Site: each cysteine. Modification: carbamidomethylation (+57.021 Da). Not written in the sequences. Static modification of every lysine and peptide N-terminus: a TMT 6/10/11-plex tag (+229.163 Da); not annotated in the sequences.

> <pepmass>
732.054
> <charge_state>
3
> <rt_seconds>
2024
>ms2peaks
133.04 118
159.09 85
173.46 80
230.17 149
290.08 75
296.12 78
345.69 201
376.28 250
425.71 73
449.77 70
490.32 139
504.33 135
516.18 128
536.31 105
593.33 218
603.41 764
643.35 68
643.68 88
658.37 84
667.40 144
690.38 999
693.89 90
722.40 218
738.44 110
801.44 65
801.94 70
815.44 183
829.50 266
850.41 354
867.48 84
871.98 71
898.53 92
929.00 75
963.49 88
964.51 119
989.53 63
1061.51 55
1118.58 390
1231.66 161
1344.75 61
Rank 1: FLLPECELLCPGCK
Probability correct: 0.99
Modified residues: only the fixed ones; Formula: C92[13C]8H162N20[15N]2O26S3; Protein match: WD repeat-containing protein 19 (WDR19, Q8NEZ3); Taxon: Homo sapiens; Residues whose order the peaks leave open: F1-L2, P4-E5
Ion assignments:
376.28 → y1
536.31 → y2
593.33 → y3
690.38 → y4
345.69 → y4++
850.41 → y5
425.71 → y5++
963.49 → y6
490.32 → b2
603.41 → b3
829.50 → b5
989.53 → b6
1118.58 → b7
1231.66 → b8
1344.75 → b9
290.08 → internal EC
516.18 → internal PECE
133.04 → Imm-C(cam)
230.17 → tag ion

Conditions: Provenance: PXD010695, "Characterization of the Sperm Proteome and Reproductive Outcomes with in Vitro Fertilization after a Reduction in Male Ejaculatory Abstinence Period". Sample organism: Homo sapiens. The sample: material: sperm from semen; clinical group: normal. The protease used was trypsin. Measured on Orbitrap Fusion (HCD).